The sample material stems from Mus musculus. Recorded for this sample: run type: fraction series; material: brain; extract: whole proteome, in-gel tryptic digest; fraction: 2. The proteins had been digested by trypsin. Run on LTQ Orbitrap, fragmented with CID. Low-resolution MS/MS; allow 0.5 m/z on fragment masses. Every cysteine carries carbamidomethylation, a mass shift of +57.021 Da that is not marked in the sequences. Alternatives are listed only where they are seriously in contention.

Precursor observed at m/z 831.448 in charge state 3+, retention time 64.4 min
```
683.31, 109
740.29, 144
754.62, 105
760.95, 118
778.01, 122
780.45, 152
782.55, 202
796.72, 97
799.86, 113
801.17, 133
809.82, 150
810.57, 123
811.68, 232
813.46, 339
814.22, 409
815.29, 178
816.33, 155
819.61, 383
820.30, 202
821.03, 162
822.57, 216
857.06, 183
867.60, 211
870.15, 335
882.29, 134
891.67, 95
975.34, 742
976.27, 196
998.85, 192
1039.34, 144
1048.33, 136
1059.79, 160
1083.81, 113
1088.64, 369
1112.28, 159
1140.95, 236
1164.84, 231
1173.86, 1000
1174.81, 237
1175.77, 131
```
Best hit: GLVGAVTRPTGGIIDM(+15.99)ASSTFQGIK, 0.90
Modified residues: oxidation on M16
Formula: C108H182N30O35S
Monoisotopic mass: 2491.3105 Da
Explained intensity: 39%
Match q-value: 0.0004
Precursor neutral mass: 2491.322 Da
Order taken from the database: G1-V3, T7-R8, P9-M16, S19-Q22, G23-I24
Ions assigned:
```
683.31, 109 = ?
740.29, 144 = ?
754.62, 105 = b8
760.95, 118 = ?
778.01, 122 = b16^2
780.45, 152 = y7
782.55, 202 = ?
796.72, 97 = ?
799.86, 113 = ?
801.17, 133 = ?
809.82, 150 = ?
810.57, 123 = ?
811.68, 232 = ?
813.46, 339 = b17^2
814.22, 409 = ?
815.29, 178 = ?
816.33, 155 = ?
819.61, 383 = ?
820.30, 202 = ?
821.03, 162 = ?
822.57, 216 = ?
857.06, 183 = b18^2
867.60, 211 = y8
870.15, 335 = y17^2
882.29, 134 = ?
891.67, 95 = ?
975.34, 742 = ?
976.27, 196 = ?
998.85, 192 = y19^2
1039.34, 144 = ?
1048.33, 136 = y20^2
1059.79, 160 = ?
1083.81, 113 = y21^2
1088.64, 369 = b22^2
1112.28, 159 = y22^2
1140.95, 236 = ?
1164.84, 231 = ?
1173.86, 1000 = b24^2
1174.81, 237 = ?
1175.77, 131 = ?
```